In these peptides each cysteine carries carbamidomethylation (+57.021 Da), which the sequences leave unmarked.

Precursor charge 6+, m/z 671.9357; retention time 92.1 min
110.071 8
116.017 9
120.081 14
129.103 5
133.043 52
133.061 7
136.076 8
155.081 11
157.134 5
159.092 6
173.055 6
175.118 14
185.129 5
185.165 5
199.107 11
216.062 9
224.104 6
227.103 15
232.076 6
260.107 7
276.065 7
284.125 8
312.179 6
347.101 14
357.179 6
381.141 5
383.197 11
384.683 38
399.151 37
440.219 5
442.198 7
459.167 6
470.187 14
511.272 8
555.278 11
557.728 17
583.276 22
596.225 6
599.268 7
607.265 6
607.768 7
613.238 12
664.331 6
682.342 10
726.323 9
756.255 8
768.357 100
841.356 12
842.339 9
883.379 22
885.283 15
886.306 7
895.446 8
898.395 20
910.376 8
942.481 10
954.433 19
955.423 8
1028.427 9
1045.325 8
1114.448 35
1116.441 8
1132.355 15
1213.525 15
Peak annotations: 175.118 [y1 +R]; 312.179 [y2 +H]; 511.272 [y4 +QA]; 768.357 [y6 +PC]; 384.683 [y6^2]; 883.379 [y7 +D]; 442.198 [y7^2]; 954.433 [y8 +A]; 1114.448 [y9 +C]; 557.728 [y9^2]; 1213.525 [y10 +V]; 607.265 [y10^2]; 898.395 [y16^2]; 599.268 [y16^3]; 216.062 [b2 +[Carbamyl]-GD]; 459.167 [b4 +GW]; 596.225 [b5 +H]; 756.255 [b6 +C]; 885.283 [b7 +E]; 1045.325 [b8 +C]; 1132.355 [b9 +S]; 841.356 [y15-17^2]; 155.081 [internal PG]; 157.134 [internal AL-28]; 173.055 [internal DG]; 185.129 [internal AL]; 199.107 [internal PE-28]; 227.103 [internal PE]; 232.076 [internal CA]; 260.107 [internal CV]; 276.065 [internal DC]; 284.125 [internal PEG]; 347.101 [internal CAD]; 357.179 [internal GDAL]; 399.151 [internal PEGD]; 470.187 [internal PEGDA]; 583.276 [internal PEGDAL]; 110.071 [H immonium]; 133.043 [C(cam) immonium]; 159.092 [W immonium]; 607.768 [y10^2 iso1]
Rank 1: [Carbamyl]-GDGWHCECSPGSCGPGLDCVPEGDALVCADPCQAHR
Conf.: 0.40

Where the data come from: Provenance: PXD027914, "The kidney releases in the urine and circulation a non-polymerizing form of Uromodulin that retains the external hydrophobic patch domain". Origin (species): Homo sapiens. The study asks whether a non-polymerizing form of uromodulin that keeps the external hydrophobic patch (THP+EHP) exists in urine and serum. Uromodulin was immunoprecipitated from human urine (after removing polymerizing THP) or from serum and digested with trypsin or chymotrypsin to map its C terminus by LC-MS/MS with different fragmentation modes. Conditions of this sample: material: urine; method: Orbitrap Exploris 480, FAIMS 3 compensation voltages, 180 min gradient. Digest: trypsin. Fragmentation type: HCD.